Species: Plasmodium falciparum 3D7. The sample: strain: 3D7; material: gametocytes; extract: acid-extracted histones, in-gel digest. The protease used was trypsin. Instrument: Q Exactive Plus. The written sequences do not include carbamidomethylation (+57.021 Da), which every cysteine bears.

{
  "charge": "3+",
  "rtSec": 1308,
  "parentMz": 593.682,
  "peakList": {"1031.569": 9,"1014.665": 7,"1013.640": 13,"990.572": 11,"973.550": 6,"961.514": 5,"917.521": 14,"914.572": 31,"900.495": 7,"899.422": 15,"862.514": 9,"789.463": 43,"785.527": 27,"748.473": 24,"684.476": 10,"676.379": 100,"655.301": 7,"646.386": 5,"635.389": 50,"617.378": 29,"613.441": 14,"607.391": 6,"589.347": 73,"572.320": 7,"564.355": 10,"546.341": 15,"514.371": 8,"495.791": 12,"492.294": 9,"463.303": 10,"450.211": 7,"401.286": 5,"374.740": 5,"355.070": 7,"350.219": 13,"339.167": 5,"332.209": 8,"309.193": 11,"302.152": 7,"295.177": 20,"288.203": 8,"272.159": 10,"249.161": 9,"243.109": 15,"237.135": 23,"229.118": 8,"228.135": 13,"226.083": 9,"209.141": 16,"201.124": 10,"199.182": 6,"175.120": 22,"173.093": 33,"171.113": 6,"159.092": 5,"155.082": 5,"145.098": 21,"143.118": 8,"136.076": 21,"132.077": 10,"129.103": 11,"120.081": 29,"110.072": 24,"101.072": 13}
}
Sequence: HVILTALNQLSPGFIR
How sure: 0.99
PTMs: none
Monoisotopic mass: 1778.0203 Da
Explained intensity: 73%
Bonds covered: 13 of 15
Measured neutral mass: 1778.024 Da
Order taken from the database: H1-V2, G13-F14
Fragment assignments:
- 101.072: imm. Q
- 110.072: imm. H
- 120.081: imm. F
- 145.098: internal-TA-CO
- 155.082: internal-PG
- 173.093: internal-TA
- 175.120: y1
- 201.124: internal-LS
- 209.141: a2
- 228.135: internal-LN
- 237.135: b2
- 243.109: internal-NQ
- 288.203: y2
- 295.177: y5++
- 302.152: internal-PGF
- 309.193: b6-H2O++
- 332.209: b3-H2O
- 350.219: b3
- 374.740: b7++
- 463.303: b4
- 492.294: y4
- 495.791: b9++
- 546.341: b5-H2O
- 564.355: b5
- 572.320: y5-NH3
- 589.347: y5
- 607.391: a6
- 617.378: b6-H2O
- 635.389: b6
- 676.379: y6
- 748.473: b7
- 789.463: y7
- 862.514: b8
- 900.495: y8-NH3
- 917.521: y8
- 973.550: b9-NH3
- 990.572: b9
- 1031.569: y9